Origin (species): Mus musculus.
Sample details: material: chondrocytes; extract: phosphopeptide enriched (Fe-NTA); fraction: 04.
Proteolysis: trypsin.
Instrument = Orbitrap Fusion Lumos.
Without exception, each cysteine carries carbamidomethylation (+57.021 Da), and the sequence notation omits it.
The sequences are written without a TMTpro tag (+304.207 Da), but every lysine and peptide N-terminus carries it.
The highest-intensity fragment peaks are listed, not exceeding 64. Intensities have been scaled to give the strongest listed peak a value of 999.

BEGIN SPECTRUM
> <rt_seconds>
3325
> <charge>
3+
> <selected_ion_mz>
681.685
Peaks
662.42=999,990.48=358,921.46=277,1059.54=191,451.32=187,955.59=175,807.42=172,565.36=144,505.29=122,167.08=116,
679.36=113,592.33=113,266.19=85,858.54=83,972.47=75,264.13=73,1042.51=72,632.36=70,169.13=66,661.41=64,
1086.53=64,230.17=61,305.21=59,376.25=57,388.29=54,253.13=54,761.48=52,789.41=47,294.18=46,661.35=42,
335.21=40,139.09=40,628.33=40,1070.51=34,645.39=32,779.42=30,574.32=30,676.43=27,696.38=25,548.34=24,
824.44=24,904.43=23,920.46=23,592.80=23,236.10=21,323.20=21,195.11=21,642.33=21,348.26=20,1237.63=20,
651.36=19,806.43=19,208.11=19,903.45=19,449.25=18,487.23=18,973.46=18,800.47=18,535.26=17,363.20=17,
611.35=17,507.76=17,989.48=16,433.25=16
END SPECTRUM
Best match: AESSQNS(+79.97)PPVPNK (almost certain)
Chemical formula: C72[13C]14H142N19[15N]4O31P
Calculated mass: 2042.0331 Da
Share of listed intensity explained: 67%
Species: Mus musculus
Neutral mass: 2042.033 Da
Assigned peaks: 195.11 [int PP], 294.18 [int PPV], 305.21 [intact tag], 323.20 [y3-NH3++], 348.26 [a1], 376.25 [b1], 451.32 [y1], 505.29 [b2], 548.34 [y2-NH3], 565.36 [y2], 574.32 [b3-H2O], 592.33 [b3], 645.39 [y3-NH3], 651.36 [a4], 661.35 [b4-H2O], 662.42 [y3], 679.36 [b4], 761.48 [y4], 779.42 [a5], 789.41 [b5-H2O], 807.42 [b5], 858.54 [y5], 903.45 [b6-H2O], 904.43 [b6-NH3], 921.46 [b6], 955.59 [y6], 990.48 [b7-H3PO4]